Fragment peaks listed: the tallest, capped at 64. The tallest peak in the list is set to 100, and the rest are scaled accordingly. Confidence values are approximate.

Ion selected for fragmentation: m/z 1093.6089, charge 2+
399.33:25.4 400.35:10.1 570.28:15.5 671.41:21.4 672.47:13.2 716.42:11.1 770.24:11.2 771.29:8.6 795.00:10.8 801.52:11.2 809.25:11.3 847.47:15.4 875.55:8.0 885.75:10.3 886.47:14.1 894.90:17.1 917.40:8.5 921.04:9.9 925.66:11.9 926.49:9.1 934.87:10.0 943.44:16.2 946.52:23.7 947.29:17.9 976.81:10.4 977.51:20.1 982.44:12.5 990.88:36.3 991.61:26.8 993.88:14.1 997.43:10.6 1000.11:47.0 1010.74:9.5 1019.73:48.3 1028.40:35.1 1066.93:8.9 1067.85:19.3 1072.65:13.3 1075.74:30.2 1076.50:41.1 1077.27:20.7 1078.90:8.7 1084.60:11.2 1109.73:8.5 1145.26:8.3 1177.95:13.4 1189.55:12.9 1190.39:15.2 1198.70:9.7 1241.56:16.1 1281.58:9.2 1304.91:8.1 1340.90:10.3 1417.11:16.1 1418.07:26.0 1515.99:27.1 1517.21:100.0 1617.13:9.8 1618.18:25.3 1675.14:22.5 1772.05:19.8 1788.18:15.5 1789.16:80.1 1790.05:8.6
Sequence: SISK(+229.16)AMVENGGLVTGNPLGI (99%)
PTMs: a TMT 6/10/11-plex tag on K4 | Precursor mass error: +2.4 ppm | Bond coverage: 10 of 19 | Protein match: Very long-chain specific acyl-CoA dehydrogenase, mitochondrial (Acadvl, P50544) | Position in protein: 637-656 | Taxon: Mus musculus | Observed mass: 2185.203 Da | Order not shown by the fragments: S1-I2, S3-A5, G10-V13, G15-N16, P17-G19
Matched peaks:
399.33:25.4(y(4)) 400.35:10.1(?) 570.28:15.5(y(6)) 671.41:21.4(y(7)) 672.47:13.2(?) 716.42:11.1(b(5)) 770.24:11.2(?) 771.29:8.6(?) 795.00:10.8(?) 801.52:11.2(?) 809.25:11.3(b(14)++) 847.47:15.4(b(6)) 875.55:8.0(?) 885.75:10.3(?) 886.47:14.1(?) 894.90:17.1(?) 917.40:8.5(?) 921.04:9.9(?) 925.66:11.9(?) 926.49:9.1(?) 934.87:10.0(?) 943.44:16.2(?) 946.52:23.7(b(7)) 947.29:17.9(?) 976.81:10.4(?) 977.51:20.1(?) 982.44:12.5(?) 990.88:36.3(b(18)-H2O++) 991.61:26.8(?) 993.88:14.1(y(18)++) 997.43:10.6(y(11)) 1000.11:47.0(?) 1010.74:9.5(?) 1019.73:48.3(?) 1028.40:35.1(b(19)++) 1066.93:8.9(?) 1067.85:19.3(?) 1072.65:13.3(?) 1075.74:30.2(b(8)) 1076.50:41.1(?) 1077.27:20.7(?) 1078.90:8.7(?) 1084.60:11.2(prec-H2O++) 1109.73:8.5(?) 1145.26:8.3(?) 1177.95:13.4(?) 1189.55:12.9(b(9)) 1190.39:15.2(?) 1198.70:9.7(?) 1241.56:16.1(?) 1281.58:9.2(?) 1304.91:8.1(?) 1340.90:10.3(?) 1417.11:16.1(?) 1418.07:26.0(?) 1515.99:27.1(b(13)) 1517.21:100.0(?) 1617.13:9.8(b(14)) 1618.18:25.3(?) 1675.14:22.5(?) 1772.05:19.8(?) 1788.18:15.5(b(16)) 1789.16:80.1(?) 1790.05:8.6(?)

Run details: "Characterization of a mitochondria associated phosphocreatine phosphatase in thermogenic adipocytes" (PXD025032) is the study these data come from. This one is from Mus musculus. The protease here was trypsin. Measured on Orbitrap Fusion Lumos (CID). Expect fragment mass errors of up to 0.5 m/z.